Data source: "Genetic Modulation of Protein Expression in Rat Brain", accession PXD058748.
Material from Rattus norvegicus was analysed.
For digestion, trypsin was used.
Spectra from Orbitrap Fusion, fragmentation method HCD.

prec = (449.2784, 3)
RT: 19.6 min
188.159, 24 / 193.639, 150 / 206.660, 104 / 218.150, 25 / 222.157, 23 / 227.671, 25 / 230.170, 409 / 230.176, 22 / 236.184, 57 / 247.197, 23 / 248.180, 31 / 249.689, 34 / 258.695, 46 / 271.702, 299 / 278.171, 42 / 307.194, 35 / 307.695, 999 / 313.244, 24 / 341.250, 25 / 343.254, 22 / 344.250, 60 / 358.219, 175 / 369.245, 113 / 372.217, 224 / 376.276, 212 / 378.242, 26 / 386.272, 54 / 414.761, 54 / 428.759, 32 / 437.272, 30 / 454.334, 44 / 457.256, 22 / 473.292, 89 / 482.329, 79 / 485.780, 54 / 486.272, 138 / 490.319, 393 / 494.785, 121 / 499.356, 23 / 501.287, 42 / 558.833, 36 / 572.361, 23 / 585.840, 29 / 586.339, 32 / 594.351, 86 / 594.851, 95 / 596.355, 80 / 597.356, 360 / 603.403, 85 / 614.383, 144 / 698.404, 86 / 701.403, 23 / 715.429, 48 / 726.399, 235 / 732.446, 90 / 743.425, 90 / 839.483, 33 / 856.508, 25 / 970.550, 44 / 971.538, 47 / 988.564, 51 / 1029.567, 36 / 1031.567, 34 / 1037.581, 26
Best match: (tmt)-RIDEINK(tmt), probability 0.99
Modifications: a TMT 6/10/11-plex tag on the N-terminus and a TMT 6/10/11-plex tag on K7; Chemical formula: C53[13C]8H106N14[15N]2O17; Precursor mass error: +0.2 ppm; Matched intensity: 62%
Assigned peaks: 376.28: y1 | 490.32: y2 | 603.40: y3 | 732.45: y4 | 386.27: b1 | 193.64: b1++ | 499.36: b2 | 614.38: b3 | 307.70: b3++ | 743.43: b4 | 372.22: b4++ | 856.51: b5 | 428.76: b5++ | 970.55: b6 | 485.78: b6++ | 473.29: y2-NH3 | 482.33: b2-NH3 | 597.36: b3-NH3 | 726.40: b4-NH3 | 839.48: b5-NH3 | 715.43: a4 | 230.17: intact tag